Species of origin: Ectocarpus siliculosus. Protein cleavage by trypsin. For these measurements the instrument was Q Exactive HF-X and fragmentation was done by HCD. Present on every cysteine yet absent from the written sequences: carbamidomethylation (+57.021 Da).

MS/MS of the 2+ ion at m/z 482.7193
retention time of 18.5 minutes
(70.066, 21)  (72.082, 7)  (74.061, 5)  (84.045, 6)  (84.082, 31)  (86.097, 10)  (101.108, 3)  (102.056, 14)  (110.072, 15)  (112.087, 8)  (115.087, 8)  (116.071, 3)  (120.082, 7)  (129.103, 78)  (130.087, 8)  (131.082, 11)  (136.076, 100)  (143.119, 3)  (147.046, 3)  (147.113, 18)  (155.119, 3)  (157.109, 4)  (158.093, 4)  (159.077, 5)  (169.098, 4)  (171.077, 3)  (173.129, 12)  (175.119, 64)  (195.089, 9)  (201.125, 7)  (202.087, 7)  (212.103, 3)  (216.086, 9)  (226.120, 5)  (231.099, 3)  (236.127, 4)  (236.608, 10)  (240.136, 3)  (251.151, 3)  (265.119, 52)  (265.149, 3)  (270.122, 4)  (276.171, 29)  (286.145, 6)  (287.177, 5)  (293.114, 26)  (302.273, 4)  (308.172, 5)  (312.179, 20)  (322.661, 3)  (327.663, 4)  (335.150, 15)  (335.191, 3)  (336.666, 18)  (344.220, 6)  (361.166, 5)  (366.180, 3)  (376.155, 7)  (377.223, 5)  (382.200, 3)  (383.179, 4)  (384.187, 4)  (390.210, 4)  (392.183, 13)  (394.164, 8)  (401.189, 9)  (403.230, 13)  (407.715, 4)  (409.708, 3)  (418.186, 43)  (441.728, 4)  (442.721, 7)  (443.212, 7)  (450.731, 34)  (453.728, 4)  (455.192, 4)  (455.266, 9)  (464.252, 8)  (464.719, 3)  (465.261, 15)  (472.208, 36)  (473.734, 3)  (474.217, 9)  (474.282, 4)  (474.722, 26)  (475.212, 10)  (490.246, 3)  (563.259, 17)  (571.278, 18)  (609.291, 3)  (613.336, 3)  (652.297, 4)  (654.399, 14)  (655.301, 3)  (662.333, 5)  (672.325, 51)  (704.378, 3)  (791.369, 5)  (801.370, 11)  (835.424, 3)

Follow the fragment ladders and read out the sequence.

With a charge of 2+, the precursor at m/z 482.7193 amounts to 963.424 Da as a neutral molecule.

In the y series, reading runs from the C-terminus and begins at water plus a proton (19.018):
y1 175.119: +156.101 = R
y2 335.150: +160.031 = C(+57.02)
y3 472.208: +137.058 = H
y4 571.278: +99.070 = V
y5 672.325: +101.047 = T
y6 801.370: +129.045 = E
Spacing between the final y ion and MH+: 163.06 = Y

b series, N-terminal end first, starting from the mass of a proton (1.007):
b2 293.114: +292.107 = possibly E + Y (order not shown)
b3 394.164: +101.050 = T

The peptide matched here is YETVHCR; its mass is calculated as 963.423 Da.

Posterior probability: 99%
Assignments:
136.076 → imm. Y
175.119 → y(1)
265.119 → a(2)
672.325 → y(5)
472.208 → y(3)
293.114 → b(2)
571.278 → y(4)
336.666 → y(5)^2
110.072 → imm. H
335.150 → y(2)
102.056 → imm. E
392.183 → y(6)-H2O^2
173.129 → int(TV-CO)
801.370 → y(6)
401.189 → y(6)^2
112.087 → imm. R-NH3
394.164 → b(3)
201.125 → int(TV)
72.082 → imm. V
376.155 → b(3)-H2O
286.145 → y(4)^2
84.045 → imm. E-H2O
74.061 → imm. T
158.093 → y(1)-NH3
327.663 → y(5)-H2O^2
157.109 → y(1)-H2O
655.301 → y(5)-NH3
231.099 → int(ET)